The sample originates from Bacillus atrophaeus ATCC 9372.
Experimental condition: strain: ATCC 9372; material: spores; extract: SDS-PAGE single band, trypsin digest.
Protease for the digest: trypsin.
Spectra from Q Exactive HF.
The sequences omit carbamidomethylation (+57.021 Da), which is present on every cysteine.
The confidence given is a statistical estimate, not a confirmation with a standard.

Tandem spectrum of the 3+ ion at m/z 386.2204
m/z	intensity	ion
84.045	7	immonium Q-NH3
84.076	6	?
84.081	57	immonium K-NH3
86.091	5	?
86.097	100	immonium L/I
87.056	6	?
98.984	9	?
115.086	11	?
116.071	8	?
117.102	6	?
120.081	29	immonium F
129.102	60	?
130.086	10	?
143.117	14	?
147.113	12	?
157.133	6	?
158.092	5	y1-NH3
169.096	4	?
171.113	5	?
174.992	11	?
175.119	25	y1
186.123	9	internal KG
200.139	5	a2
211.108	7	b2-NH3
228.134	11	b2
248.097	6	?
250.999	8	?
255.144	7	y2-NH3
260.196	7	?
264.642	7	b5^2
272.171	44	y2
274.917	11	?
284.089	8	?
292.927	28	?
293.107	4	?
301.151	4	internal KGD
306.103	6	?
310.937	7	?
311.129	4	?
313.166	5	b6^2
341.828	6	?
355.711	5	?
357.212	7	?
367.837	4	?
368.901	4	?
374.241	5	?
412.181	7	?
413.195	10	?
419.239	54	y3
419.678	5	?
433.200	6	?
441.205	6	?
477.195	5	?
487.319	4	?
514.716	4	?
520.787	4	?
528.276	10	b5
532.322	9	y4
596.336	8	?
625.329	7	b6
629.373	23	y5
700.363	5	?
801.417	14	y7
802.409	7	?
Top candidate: VQKGDPLFPR (confident, 99%)
PTMs: none
Chemical formula: C53H85N15O14
Monoisotopic mass: 1155.6400 Da
Share of listed intensity explained: 54%
Cleavages seen: 7 of 9
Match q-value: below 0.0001
Source protein: Methionine--tRNA ligase (metG, A0ABM5M3D2)
Protein positions: 513-522
Taxon: Bacillus atrophaeus
Precursor neutral mass: 1155.639 Da
Residues the ladder does not order: V1-Q2, G4-D5